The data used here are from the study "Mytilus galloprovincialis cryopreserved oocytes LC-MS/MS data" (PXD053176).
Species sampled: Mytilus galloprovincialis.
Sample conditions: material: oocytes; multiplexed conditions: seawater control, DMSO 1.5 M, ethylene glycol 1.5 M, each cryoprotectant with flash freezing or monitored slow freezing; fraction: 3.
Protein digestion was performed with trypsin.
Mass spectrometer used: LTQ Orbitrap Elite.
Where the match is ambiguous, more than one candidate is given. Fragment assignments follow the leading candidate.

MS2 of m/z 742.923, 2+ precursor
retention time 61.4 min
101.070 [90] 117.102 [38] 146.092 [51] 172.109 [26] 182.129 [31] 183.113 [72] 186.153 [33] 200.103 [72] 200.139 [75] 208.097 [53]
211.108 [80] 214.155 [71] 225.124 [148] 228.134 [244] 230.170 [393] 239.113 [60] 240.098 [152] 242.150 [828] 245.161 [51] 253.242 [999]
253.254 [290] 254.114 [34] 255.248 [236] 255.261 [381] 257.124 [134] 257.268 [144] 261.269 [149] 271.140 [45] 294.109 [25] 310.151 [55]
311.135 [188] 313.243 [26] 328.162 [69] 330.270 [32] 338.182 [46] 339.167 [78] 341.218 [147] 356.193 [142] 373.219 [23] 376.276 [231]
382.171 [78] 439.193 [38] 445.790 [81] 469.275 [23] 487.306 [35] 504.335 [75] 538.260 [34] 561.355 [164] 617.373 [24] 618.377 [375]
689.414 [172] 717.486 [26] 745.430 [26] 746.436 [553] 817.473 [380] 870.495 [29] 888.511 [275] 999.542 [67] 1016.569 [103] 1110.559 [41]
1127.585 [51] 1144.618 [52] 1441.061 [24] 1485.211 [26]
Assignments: Imm-Q at 101.070, QA-CO internal at 172.109, QA internal at 200.103, QV-CO internal at 200.139, a2 at 214.155, b2-NH3 at 225.124, QV internal at 228.134, tag ion at 230.170, b2 at 242.150, QQ internal at 257.124, QAA internal at 271.140, QQA internal at 328.162, b3 at 341.218, QVQ internal at 356.193, y1 at 376.276, b4 at 469.275, y2-NH3 at 487.306, y2 at 504.335, y3 at 561.355, y4 at 618.377, y5 at 689.414, y6 at 746.436, y7 at 817.473, y8 at 888.511, y9-NH3 at 999.542, y9 at 1016.569, y10 at 1144.618
Peptide call: IQVQQAAGAGGQK[+229.1629]
Est. probability: 0.99
Elemental formula: C60[13C]4H110N19[15N]O20 | Calculated mass: 1483.8310 Da | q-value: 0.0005 | Protein: Uncharacterized protein (MGAL_10B064782, A0A8B6HDP9) | Protein positions: 193-205 | Neutral mass: 1483.831 Da | Stretches of unproven order: I1-Q2